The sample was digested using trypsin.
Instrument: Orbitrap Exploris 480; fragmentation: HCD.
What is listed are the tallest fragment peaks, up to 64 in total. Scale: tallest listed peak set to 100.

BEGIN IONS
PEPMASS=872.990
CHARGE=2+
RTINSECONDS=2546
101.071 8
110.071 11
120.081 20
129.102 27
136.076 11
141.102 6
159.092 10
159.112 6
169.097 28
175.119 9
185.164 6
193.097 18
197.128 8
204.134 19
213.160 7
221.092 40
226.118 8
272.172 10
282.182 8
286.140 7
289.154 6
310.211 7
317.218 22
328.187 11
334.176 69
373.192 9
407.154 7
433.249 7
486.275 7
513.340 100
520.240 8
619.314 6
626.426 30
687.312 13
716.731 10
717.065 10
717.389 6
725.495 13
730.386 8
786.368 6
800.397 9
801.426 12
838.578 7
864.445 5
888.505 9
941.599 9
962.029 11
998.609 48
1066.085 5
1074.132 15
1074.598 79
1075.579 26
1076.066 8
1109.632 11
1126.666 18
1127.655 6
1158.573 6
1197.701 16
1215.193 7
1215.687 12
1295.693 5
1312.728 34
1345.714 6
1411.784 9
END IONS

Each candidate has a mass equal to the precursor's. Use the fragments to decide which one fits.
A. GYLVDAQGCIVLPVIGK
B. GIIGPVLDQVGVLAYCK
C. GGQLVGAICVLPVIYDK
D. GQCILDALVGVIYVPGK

A, sequence GYLVDAQGCIVLPVIGK. Matched b and y ions by option: 15 for A, 0 for B, 0 for C and 2 for D.

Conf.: 99%
Matched peaks: imm Q 101.071, y1-18 129.102, imm Y 136.076, int. LV-28 185.164, a2 193.097, int. PV 197.128, y2 204.134, int. LV 213.160, b2 221.092, int. VDA 286.140, int. VLP 310.211, y3 317.218, int. LVD 328.187, b3 334.176, int. GCIV 373.192, b4 433.249, y5 513.340, b6 619.314, y6 626.426, y7 725.495, y8 838.578, y10 998.609, y11-17 1109.632, y11 1126.666, y12 1197.701, y13-17 1295.693, y13 1312.728, y14 1411.784